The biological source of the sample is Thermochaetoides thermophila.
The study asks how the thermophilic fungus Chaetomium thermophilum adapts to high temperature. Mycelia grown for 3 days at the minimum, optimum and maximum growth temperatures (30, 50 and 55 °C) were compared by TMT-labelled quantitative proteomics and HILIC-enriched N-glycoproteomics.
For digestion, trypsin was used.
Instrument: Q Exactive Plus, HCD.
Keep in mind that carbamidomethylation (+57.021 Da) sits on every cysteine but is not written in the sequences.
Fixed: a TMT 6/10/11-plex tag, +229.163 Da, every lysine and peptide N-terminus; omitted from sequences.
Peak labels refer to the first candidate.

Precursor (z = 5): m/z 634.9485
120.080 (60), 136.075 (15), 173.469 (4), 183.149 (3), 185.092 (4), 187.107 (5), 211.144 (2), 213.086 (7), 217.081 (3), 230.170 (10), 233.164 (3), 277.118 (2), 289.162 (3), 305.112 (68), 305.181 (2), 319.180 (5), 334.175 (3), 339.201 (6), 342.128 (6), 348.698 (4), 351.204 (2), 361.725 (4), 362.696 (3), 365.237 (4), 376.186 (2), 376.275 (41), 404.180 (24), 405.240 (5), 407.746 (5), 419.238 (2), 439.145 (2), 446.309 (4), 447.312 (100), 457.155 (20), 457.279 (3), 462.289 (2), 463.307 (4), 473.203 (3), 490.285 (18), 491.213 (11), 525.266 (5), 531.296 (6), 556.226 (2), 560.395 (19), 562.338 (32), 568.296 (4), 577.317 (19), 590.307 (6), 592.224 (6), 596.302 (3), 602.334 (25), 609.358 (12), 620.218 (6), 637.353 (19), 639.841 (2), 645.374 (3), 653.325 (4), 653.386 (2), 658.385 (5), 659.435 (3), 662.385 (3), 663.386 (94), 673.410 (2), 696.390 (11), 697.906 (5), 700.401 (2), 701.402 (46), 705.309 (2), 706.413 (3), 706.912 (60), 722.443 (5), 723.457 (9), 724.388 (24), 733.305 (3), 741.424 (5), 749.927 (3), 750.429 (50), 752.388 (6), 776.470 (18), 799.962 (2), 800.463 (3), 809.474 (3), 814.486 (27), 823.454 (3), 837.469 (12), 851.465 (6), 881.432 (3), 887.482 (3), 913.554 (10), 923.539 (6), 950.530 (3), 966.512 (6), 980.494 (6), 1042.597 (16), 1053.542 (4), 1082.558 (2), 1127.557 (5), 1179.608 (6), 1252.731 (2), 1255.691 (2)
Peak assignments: 376.275 [y1 +K]; 447.312 [y2 +A]; 560.395 [y3 +L]; 723.457 [y4 +Y]; 1082.558 [y7 +DED]; 1179.608 [y8 +P]; 590.307 [y8++]; 639.841 [y9++ +V]; 531.296 [b3 +ETA]; 602.334 [b4 +A]; 701.402 [b5 +V]; 814.486 [b6 +L]; 913.554 [b7 +V]; 1042.597 [b8 +E]; 1252.731 [b10 +PI]; 673.410 [a5]; 339.201 [internal-PIQ]; 342.128 [internal-PDE]; 457.155 [internal-PDED]; 525.266 [internal-PIQGE]; 596.302 [internal-PIQGEA]; 620.218 [internal-PDEDY]; 733.305 [internal-PDEDYL]; 136.075 [immonium Y]; 230.170 [intact tag]
Call: ETAAVLVEPIQGEAGVVVPDEDYLAK [99%]
Modified residues: only the fixed ones
Matched intensity: 34%
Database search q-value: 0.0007
Neutral mass: 3169.706 Da
Residues whose order the peaks leave open: E1-A3, P9-I10, Q11-V17, D20-D22